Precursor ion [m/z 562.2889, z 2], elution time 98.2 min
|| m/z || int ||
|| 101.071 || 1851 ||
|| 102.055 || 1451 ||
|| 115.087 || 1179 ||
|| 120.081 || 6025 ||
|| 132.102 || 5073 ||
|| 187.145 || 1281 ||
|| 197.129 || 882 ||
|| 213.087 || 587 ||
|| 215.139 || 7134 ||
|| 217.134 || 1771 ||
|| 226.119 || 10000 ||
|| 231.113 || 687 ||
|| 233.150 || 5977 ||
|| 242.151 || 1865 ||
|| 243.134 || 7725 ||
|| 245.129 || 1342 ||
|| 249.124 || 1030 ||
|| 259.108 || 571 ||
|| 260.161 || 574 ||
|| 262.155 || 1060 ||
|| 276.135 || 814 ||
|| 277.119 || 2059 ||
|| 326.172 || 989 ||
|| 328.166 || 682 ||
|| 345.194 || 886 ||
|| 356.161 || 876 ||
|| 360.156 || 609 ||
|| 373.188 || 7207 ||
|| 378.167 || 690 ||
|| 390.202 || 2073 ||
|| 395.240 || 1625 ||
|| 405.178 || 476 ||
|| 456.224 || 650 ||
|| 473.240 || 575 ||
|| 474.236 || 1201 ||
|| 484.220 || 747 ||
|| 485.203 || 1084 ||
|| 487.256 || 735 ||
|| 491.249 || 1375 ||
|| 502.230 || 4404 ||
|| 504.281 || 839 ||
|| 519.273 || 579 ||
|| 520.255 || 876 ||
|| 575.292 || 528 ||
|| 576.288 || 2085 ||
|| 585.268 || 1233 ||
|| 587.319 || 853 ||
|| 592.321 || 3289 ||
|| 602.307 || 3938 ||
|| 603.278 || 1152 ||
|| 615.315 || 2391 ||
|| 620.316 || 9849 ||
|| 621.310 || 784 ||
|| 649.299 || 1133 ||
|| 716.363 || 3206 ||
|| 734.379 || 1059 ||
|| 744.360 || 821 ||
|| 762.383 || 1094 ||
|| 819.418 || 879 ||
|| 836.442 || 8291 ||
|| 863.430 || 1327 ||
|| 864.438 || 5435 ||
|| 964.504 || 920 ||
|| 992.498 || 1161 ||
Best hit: LEFPQFETL
Probability: 99%
Share of listed intensity explained: 46%
Cleavages seen: 7 of 8
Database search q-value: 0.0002
From protein: F-box only protein 38 (FBXO38, Q6PIJ6)
Organism: Homo sapiens
Fragment ions:
132.10 y1
233.15 y2
734.38 y6
243.13 b2
390.20 b3
487.26 b4
615.32 b5
762.38 b6
491.25 y4-18
716.36 y6-18
863.43 y7-18
215.14 a2
587.32 a5
360.16 int. FET-18
373.19 int. FPQ
378.17 int. FET
405.18 int. QFE
502.23 int. EFPQ
520.26 int. FPQF
603.28 int. PQFET
101.07 imm Q
102.06 imm E
120.08 imm F

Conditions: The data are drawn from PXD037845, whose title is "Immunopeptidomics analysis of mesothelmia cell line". Derived from Homo sapiens. Protease treatment was omitted before the peptides were measured. Instrument of acquisition: Orbitrap Fusion.